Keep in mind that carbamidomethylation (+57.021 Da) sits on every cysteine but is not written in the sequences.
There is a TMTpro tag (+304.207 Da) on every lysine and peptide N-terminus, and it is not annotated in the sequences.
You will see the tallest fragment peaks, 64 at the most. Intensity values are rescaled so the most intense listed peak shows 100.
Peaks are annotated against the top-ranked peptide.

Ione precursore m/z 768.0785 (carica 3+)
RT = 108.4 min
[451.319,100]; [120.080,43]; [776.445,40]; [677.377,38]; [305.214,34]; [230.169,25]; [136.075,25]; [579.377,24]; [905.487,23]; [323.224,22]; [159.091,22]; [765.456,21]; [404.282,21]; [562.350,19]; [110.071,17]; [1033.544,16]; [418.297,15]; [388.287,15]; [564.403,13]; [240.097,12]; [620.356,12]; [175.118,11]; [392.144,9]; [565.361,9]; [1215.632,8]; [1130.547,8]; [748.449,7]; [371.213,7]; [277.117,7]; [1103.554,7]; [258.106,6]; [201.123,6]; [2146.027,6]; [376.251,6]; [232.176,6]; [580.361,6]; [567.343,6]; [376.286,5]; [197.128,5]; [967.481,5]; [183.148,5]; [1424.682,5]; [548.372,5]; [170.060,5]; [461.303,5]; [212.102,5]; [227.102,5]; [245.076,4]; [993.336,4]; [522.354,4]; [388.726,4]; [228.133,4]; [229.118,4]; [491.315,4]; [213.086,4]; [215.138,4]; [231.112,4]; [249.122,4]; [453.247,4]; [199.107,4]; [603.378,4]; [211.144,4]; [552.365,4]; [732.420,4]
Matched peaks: [(451.32, "y1"), (120.08, "immonium F"), (776.45, "b5"), (677.38, "b4"), (305.21, "tag ion"), (579.38, "y2"), (905.49, "b6"), (159.09, "immonium W"), (765.46, "y3"), (404.28, "b1"), (562.35, "y2-NH3"), (1033.54, "b7"), (240.10, "internal EQ-H2O"), (620.36, "b3"), (392.14, "internal FED"), (748.45, "a5"), (277.12, "internal FE"), (258.11, "internal EQ"), (201.12, "internal VE-CO"), (376.29, "a1"), (1424.68, "b10"), (245.08, "internal ED"), (229.12, "internal VE"), (491.32, "b2"), (249.12, "internal FE-CO")]
Top hit: VSEGVEQFEDIWQK (99%)
Theoretical neutral mass: 2301.2138 Da; Error: -0.1 ppm; Matched intensity: 62%; Bonds covered: 11 of 13; Protein's organism: Mus musculus; Precursor neutral mass: 2301.214 Da; Stretches of unproven order: F8-D10

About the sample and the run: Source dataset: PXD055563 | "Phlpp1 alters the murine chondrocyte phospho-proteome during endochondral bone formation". The sample was taken from Mus musculus. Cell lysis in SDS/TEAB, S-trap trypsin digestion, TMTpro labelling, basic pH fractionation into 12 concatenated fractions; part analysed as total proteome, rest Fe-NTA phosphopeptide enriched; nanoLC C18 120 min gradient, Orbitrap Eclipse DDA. Conditions of this sample: material: chondrocytes; extract: total protein (unenriched); fraction: 11. For digestion, trypsin was used.